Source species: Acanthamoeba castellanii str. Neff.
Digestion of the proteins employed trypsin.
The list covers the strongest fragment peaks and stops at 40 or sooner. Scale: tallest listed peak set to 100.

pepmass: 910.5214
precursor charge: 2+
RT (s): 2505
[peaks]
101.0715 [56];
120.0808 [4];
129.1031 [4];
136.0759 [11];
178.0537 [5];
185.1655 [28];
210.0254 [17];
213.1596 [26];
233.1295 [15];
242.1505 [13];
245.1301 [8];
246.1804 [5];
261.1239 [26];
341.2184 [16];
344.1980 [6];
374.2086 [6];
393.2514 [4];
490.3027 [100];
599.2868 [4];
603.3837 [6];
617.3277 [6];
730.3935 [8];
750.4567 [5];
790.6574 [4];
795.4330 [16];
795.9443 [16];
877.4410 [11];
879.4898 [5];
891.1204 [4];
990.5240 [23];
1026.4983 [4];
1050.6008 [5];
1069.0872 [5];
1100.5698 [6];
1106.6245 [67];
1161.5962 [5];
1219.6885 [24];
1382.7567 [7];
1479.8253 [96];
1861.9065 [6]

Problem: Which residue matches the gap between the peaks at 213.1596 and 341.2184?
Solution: Measured gap 128.0588 versus residue mass 128.0586: a match to glutamine (Q).

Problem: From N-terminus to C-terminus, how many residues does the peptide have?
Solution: Number of residues: 16.

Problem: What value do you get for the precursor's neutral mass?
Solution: 1819.028 Da, from (m/z − 1.00728) × 2.

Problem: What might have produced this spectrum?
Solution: VLQPYLGGLEFIPFVK (secure)

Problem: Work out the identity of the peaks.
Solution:
imm. Q	101.0715
imm. F	120.0808
y1-H2O+	129.1031
imm. Y	136.0759
a2+	185.1655
b2+	213.1596
int PY-CO	233.1295
int LQ	242.1505
int PF	245.1301
y2+	246.1804
int PY	261.1239
b3+	341.2184
int PFV	344.1980
int PYL	374.2086
y3+	393.2514
y4+	490.3027
y5+	603.3837
y6+	750.4567
y14-H2O++	795.4330
y14-NH3++	795.9443
y7+	879.4898
y10+	1106.6245
y11+	1219.6885
y12+	1382.7567
y13+	1479.8253